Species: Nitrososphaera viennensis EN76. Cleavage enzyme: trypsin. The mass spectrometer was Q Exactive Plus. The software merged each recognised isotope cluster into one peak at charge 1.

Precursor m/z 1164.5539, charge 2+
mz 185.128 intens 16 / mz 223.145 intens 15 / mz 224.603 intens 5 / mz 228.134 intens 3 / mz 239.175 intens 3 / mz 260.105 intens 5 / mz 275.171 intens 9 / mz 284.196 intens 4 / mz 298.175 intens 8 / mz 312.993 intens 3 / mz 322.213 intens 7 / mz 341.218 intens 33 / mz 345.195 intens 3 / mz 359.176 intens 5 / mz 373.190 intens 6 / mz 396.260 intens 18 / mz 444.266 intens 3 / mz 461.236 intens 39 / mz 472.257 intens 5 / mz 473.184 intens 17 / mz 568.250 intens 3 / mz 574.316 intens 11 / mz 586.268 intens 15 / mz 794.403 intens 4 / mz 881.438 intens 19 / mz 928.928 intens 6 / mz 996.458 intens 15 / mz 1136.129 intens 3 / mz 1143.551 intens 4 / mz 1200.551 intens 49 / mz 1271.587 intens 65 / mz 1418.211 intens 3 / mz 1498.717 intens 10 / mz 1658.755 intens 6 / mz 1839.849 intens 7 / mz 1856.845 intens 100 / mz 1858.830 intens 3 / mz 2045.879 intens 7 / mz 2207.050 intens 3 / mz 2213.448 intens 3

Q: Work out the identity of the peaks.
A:
mz,ion
275.17,y3
461.24,y5
574.32,y6
794.40,y8
881.44,y9
996.46,y10
1200.55,y12
1271.59,y13
1498.72,y15
1658.76,y16
1856.85,y18
928.93,y18(2+)
185.13,b2
284.20,b3
341.22,b4
472.26,b5
444.27,a5
228.13,internal NI
473.18,internal PTC(+57.02)N
586.27,internal PTC(+57.02)NI

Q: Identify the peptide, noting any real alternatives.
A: ALVGMPTC(+57.02)NIAGFDSGYIGEGAK (confidence 99%)

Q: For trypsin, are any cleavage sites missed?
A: None present.

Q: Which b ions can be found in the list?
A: b2, b3, b4 and b5.